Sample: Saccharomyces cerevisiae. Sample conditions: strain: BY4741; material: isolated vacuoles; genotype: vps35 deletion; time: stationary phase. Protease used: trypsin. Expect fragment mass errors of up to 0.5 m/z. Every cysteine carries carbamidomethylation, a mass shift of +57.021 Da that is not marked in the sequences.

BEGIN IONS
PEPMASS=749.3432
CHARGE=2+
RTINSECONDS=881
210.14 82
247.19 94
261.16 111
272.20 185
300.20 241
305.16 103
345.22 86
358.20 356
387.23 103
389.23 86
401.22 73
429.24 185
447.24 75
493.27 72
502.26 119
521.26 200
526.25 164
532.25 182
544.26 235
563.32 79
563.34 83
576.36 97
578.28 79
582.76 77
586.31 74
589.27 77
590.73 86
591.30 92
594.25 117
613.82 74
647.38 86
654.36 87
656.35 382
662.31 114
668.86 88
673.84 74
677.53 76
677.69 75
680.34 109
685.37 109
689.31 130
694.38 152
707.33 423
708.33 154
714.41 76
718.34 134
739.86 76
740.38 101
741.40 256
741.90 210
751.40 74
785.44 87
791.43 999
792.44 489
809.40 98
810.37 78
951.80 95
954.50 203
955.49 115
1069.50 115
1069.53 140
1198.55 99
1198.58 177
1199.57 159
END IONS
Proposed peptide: GEIEDYPMSSEIK (prob. 0.99)
Formula: C64H100N14O25S
Calculated monoisotopic mass: 1496.6705 Da
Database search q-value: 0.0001
Protein: Regulatory protein SIR4 (SIR4, P11978)
Residues: 1038-1050
Residues whose order the peaks leave open: G1-E2, E11-K13
What each peak is: y3 (389.23) | y5 (563.34) | y6 (694.38) | y7 (791.43) | y8 (954.50) | y9 (1069.53) | y10 (1198.58) | y11^2 (656.35) | b3 (300.20) | b4 (429.24) | b5 (544.26) | b6 (707.33) | b5-H2O (526.25) | b6-H2O (689.31) | a3 (272.20) | a4 (401.22) | p-H2O^2 (740.38) | b6+i (708.33) | y7+i (792.44) | y8+i (955.49) | y10+i (1199.57)